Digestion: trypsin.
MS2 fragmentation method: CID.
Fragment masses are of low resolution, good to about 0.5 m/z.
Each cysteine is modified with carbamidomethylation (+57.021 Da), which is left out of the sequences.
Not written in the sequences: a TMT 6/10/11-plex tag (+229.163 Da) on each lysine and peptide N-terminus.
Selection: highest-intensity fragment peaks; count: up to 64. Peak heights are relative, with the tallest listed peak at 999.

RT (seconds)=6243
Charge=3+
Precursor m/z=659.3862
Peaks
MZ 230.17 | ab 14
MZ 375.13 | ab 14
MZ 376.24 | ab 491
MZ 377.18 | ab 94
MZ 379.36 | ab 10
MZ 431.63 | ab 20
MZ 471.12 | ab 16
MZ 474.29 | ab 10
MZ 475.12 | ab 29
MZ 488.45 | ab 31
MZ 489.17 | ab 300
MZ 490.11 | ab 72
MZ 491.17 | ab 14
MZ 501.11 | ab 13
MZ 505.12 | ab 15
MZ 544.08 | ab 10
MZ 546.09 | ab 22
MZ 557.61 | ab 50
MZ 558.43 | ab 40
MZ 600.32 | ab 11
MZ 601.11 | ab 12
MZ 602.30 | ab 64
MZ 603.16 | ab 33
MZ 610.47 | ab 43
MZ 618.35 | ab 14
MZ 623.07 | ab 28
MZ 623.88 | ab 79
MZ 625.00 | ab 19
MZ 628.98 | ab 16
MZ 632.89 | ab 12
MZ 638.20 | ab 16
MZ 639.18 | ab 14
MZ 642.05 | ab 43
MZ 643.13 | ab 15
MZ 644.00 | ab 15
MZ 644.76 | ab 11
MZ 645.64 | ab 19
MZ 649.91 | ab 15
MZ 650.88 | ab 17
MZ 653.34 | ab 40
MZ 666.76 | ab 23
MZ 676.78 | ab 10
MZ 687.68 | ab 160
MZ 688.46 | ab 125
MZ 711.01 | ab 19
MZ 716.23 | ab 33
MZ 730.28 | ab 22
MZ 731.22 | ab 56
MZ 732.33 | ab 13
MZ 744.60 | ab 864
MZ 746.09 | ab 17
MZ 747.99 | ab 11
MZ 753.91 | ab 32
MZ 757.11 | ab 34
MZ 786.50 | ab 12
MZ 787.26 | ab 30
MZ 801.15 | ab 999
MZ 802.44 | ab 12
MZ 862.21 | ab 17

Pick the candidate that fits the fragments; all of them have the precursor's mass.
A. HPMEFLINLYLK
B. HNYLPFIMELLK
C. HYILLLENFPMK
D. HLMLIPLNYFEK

B, HNYLPFIMELLK.

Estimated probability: 0.99
Annotation:
y1: 376.24
y2: 489.17
y3: 602.30
y4: 731.22
y6 2+: 488.45
y8 2+: 610.47
y9 2+: 666.76
b4: 757.11
b7 2+: 557.61
b9 2+: 687.68
b10 2+: 744.60
b11 2+: 801.15
prec-H2O 3+: 653.34
y1 isotope: 377.18
y2 isotope: 490.11
y3 isotope: 603.16
y4 isotope: 732.33